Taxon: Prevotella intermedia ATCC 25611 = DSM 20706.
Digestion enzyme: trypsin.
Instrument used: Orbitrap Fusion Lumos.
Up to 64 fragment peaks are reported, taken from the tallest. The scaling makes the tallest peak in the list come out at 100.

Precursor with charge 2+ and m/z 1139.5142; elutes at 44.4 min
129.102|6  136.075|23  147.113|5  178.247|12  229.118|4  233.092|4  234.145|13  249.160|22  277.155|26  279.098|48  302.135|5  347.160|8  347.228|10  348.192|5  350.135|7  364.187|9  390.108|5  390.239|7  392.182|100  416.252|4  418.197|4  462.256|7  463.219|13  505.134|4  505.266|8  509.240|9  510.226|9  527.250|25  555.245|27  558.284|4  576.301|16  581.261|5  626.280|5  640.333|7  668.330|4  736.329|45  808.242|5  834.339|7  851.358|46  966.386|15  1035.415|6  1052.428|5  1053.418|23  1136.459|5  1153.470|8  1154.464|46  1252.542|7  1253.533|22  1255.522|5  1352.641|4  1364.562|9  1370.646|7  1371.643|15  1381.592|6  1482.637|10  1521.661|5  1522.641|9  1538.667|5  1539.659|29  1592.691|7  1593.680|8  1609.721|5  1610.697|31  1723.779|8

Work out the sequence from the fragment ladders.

The precursor, m/z 1139.5142 with charge state 2+, has neutral mass 2277.014 Da.

Here is the y series, read from the C-terminus and starting from water plus a proton (19.018):
y1 147.113: +128.095 = K
y2 234.145: +87.032 = S
y3 347.228: +113.083 = L/I
y4 462.256: +115.028 = D
y5 576.301: +114.045 = N
y6 736.329: +160.028 = C(+57.02)
y7 851.358: +115.029 = perhaps D
y8 966.386: +115.028 = D
y9 1053.418: +87.032 = S
y10 1154.464: +101.046 = T
y11 1253.533: +99.069 = V
y12 1381.592: +128.059 = Q
y13 1482.637: +101.045 = T
y14 1539.659: +57.022 = G
y15 1610.697: +71.038 = A
y16 1723.779: +113.082 = L/I
Last y ion to whole peptide (MH+): 554.24 = a stretch that the mass alone does not identify

The b ions, taken from the N-terminus, build up from a proton (1.007):
b2 279.098: +278.091 = a gap consistent with D + Y, or F + M, or M + M(+15.99)
b3 392.182: +113.084 = L/I
b4 555.245: +163.063 = Y
b5 668.330: +113.085 = L/I

These steps get as far as <gap 278.091>LYLAGTQVTSD<gap 115.029>C[Carbamidomethyl]NDLSK, leaving the gaps open. L = Leu or Ile.

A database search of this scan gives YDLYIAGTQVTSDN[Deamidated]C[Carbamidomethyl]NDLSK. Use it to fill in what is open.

278.091 = YD (calculated 278.090)
115.029 = N[Deamidated] (calculated 115.027)
Calculated mass 2277.011 Da; observed 2277.014 Da.

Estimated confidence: 99%
Matched peaks:
129.102 → y1-H2O
136.075 → Imm-Y
147.113 → y1
229.118 → internal DL
234.145 → y2
249.160 → internal LY-CO
277.155 → internal LY
279.098 → b2
347.228 → y3
348.192 → internal YIA
364.187 → a3
390.108 → internal N[Deamidated]C[Carbamidomethyl]N
390.239 → internal LYI
392.182 → b3
462.256 → y4
505.134 → internal DN[Deamidated]C[Carbamidomethyl]N
505.266 → internal DLYI
527.250 → a4
555.245 → b4
558.284 → y5-H2O
576.301 → y5
640.333 → a5
668.330 → b5
736.329 → y6
851.358 → y7
966.386 → y8
1053.418 → y9
1136.459 → y10-H2O
1154.464 → y10
1253.533 → y11
1364.562 → y12-NH3
1381.592 → y12
1482.637 → y13
1521.661 → y14-H2O
1522.641 → y14-NH3
1539.659 → y14
1592.691 → y15-H2O
1593.680 → y15-NH3
1610.697 → y15
1723.779 → y16